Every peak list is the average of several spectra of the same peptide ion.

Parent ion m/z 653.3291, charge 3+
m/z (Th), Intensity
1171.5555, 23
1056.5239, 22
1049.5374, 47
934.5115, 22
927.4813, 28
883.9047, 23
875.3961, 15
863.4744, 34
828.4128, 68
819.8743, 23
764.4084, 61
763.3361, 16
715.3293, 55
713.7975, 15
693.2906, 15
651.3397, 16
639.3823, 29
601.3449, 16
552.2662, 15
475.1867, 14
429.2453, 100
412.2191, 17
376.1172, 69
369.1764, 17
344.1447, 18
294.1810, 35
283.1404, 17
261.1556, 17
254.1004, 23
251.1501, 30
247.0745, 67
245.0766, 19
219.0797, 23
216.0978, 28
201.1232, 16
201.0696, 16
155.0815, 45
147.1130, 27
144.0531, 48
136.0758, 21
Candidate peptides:
- AEVANGNGPVDAVYQAINR [90%]
Order not fixed by the main ion series: A1-V10, Q15-R19
Fragment assignments: 136.08 is imm(Y); 601.34 is y5; 764.41 is y6; 863.47 is y7; 934.51 is y8; 1049.54 is y9

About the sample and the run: The biological source of the sample is Escherichia coli. The technique used to fragment the peptides was HCD.